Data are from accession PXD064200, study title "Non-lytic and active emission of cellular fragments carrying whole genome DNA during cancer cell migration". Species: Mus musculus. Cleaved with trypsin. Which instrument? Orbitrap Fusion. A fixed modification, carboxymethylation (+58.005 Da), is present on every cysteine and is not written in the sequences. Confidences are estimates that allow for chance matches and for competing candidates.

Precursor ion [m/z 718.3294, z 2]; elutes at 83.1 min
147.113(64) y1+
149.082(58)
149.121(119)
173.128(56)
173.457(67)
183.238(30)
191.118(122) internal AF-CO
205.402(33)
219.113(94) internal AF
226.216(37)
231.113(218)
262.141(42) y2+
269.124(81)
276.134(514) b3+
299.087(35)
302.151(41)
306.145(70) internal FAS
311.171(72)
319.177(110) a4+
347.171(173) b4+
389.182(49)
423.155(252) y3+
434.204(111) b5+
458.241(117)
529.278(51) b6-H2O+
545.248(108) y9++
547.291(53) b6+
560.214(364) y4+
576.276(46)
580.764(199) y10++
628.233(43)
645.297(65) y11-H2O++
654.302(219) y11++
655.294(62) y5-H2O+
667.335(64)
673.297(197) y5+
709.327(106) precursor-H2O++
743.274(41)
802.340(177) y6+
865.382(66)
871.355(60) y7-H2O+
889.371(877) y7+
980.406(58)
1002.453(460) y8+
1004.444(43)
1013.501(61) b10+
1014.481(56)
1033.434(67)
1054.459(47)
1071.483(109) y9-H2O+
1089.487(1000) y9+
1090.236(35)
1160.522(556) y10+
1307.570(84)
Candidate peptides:
- GAFASLSELHCDK | 0.99
Mods: only the fixed ones
Intensity explained: 79%
Residues whose order the peaks leave open: G1-A2